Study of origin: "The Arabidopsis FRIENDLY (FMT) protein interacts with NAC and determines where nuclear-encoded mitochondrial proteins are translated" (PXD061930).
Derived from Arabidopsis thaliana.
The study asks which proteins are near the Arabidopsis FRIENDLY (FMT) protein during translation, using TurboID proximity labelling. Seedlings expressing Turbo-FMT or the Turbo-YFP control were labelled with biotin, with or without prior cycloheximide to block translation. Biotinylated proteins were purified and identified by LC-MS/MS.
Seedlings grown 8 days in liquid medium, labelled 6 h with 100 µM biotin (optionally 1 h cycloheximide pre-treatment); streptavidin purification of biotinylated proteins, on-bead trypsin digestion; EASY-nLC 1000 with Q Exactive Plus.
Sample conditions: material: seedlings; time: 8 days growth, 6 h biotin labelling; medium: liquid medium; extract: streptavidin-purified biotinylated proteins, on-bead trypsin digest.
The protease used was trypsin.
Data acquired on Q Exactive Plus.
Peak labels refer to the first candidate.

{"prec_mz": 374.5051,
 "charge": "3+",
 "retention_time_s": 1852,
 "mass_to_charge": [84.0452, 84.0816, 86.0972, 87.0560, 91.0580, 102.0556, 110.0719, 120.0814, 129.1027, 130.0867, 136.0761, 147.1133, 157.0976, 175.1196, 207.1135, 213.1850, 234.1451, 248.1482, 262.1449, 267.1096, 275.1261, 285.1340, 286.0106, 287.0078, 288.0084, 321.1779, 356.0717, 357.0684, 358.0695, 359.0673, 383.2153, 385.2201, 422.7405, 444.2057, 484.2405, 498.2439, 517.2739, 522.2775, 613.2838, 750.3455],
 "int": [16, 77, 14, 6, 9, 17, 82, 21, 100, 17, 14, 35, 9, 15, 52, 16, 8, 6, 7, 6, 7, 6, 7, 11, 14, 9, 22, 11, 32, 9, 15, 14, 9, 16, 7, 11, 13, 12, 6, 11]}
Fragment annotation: 129.1027: y1-18; 110.0719: immonium H; 84.0816: immonium K-17; 207.1135: a2; 147.1133: y1; 120.0814: immonium F; 130.0867: y1-17; 102.0556: immonium E; 444.2057: y7^2; 84.0452: immonium E-18; 136.0761: immonium Y; 750.3455: y6; 321.1779: y3; 234.1451: y2; 484.2405: y4; 613.2838: y5
Proposed sequence: SFHHEYSSK (confidence 0.99)
PTMs: none
Error: -0.3 ppm
Matched intensity: 63%
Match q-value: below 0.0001
Observed mass: 1120.493 Da
Likely also present: RVEHVDHAR (3+, m/z 373.53): 175.1196: y1; 383.2153: y3; 385.2201: b3; 498.2439: y4; 522.2775: b4